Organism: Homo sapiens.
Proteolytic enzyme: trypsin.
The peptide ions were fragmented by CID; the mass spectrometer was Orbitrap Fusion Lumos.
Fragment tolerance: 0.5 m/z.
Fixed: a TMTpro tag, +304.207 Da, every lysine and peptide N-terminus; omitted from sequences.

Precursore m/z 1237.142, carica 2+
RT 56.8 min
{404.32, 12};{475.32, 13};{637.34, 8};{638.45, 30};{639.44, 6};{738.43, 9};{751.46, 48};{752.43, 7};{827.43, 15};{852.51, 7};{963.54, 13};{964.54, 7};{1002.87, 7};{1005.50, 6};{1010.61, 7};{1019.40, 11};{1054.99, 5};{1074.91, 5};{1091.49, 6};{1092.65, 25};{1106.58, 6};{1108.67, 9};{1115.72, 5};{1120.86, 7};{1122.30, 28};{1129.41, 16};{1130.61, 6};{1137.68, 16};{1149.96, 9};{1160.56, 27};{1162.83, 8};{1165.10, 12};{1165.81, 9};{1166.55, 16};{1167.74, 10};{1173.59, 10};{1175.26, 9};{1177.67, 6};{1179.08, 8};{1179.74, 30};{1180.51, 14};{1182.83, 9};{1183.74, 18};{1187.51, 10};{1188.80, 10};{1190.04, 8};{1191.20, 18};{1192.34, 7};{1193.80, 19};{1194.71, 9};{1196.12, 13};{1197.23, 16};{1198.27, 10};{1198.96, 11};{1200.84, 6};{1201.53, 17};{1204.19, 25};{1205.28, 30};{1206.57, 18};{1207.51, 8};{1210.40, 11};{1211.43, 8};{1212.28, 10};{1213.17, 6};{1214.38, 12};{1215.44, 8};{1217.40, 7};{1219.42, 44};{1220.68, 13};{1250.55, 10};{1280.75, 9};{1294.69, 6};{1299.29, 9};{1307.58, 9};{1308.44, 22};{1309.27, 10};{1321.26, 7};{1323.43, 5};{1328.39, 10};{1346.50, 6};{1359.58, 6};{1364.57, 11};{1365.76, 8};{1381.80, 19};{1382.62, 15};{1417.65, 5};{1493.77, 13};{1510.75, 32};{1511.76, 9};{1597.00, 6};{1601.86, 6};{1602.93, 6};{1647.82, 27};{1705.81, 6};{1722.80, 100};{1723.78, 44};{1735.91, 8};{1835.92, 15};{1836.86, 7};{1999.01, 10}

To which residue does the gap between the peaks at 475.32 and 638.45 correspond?
A gap of 163.13 fits tyrosine (Y), residue mass 163.06.

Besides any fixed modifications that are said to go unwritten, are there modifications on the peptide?
The answer is no.

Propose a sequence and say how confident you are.
* VAYIPDEMAAQQNPLQQPR, 0.99

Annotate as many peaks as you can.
{"404.32": "b1", "475.32": "b2", "638.45": "b3", "639.44": "b3 13C", "738.43": "y6", "751.46": "b4", "752.43": "b4 13C", "852.51": "y7", "963.54": "b6 or y8-17", "1092.65": "b7", "1108.67": "y9", "1179.74": "y10", "1294.69": "b9", "1365.76": "b10", "1381.80": "y12", "1382.62": "y12 13C", "1493.77": "b11", "1510.75": "y13", "1511.76": "y13 13C", "1705.81": "y15-17", "1722.80": "y15", "1723.78": "y15 13C", "1735.91": "b13", "1835.92": "y16", "1836.86": "y16 13C", "1999.01": "y17"}

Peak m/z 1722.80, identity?
Assignment for m/z 1722.80: y15, i.e. the last 15 residues (PDEMAAQQNPLQQPR), charge 1+.

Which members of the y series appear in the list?
y6, y7, y9, y10, y12, y13, y15, y16 and y17.